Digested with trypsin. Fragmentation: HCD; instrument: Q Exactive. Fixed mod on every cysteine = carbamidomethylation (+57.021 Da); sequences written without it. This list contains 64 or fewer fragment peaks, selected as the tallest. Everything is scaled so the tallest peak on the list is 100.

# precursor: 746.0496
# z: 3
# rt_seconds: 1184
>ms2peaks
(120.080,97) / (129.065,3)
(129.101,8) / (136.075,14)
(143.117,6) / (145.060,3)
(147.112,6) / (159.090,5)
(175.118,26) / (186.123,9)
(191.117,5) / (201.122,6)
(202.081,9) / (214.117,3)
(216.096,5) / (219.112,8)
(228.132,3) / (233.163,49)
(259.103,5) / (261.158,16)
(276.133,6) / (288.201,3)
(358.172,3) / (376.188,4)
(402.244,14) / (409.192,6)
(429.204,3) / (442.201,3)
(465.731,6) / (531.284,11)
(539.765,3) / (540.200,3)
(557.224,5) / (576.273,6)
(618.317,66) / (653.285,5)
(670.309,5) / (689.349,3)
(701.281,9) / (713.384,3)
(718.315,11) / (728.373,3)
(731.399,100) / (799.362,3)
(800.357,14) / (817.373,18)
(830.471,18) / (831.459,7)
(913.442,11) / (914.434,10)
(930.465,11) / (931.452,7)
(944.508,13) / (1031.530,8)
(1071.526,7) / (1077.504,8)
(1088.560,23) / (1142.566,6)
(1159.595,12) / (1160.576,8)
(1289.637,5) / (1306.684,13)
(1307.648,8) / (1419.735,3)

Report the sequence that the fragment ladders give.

Since the precursor at m/z 746.0496 has charge 3+, its neutral mass is 2235.127 Da.

y ladder from the C-terminus, baseline water + proton = 19.018:
y1 175.118: +156.100 = R
y2 288.201: +113.083 = L/I
y3 402.244: +114.043 = N
y4 531.284: +129.040 = E
y5 618.317: +87.033 = S
y6 731.399: +113.082 = L/I
y7 830.471: +99.072 = V
y8 944.508: +114.037 = N
y9 1031.530: +87.022 = S
y10 1088.560: +57.030 = G
y11 1159.595: +71.035 = A
y13 1419.735: +260.140 = possibly F + L/I (order not shown)
From the last y ion up to MH+: 816.40 = a stretch of undetermined residues

From a start of one proton (1.007), the b ions read from the N-terminal end:
b2 261.158: +260.151 = possibly F + L/I (order not shown)
b3 376.188: +115.030 = D
b ion 718.315: +342.127 = a stretch of undetermined residues
b ion 817.373: +99.058 = V
b ion 930.465: +113.092 = L/I

Joining the ladders at b 930.465 and y 1159.595: 147.08 = F

These singly charged ions give only part of the sequence: <gap 260.151>D<gap 342.127>VLFAGSNVLSENLR. Leu and Ile weigh the same, so both are written L.

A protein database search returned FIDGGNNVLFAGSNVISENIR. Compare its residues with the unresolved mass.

FI accounts for the 260.151 gap (calc. 260.152).
GGNN accounts for the 342.127 gap (calc. 342.129).
The whole peptide comes to 2235.128 Da, against 2235.127 measured.

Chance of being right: 99%
Ions assigned: 120.080 immonium F | 129.065 internal-AG | 145.060 internal-GS | 175.118 y1 | 186.123 internal-NV-CO | 191.117 internal-FA-CO | 201.122 internal-IS | 202.081 internal-SN | 214.117 internal-NV | 216.096 internal-AGS | 219.112 internal-FA | 228.132 internal-NI | 233.163 a2 | 259.103 internal-GSN | 261.158 b2 | 276.133 internal-FAG | 288.201 y2 | 358.172 b3-H2O | 376.188 b3 | 402.244 y3 | 531.284 y4 | 618.317 y5 | 701.281 b7-NH3 | 713.384 y6-H2O | 718.315 b7 | 731.399 y6 | 799.362 b8-H2O | 800.357 b8-NH3 | 817.373 b8 | 830.471 y7 | 913.442 b9-NH3 | 930.465 b9 | 944.508 y8 | 1031.530 y9 | 1071.526 y10-NH3 | 1088.560 y10 | 1142.566 y11-NH3 | 1159.595 y11 | 1289.637 y12-NH3 | 1306.684 y12 | 1419.735 y13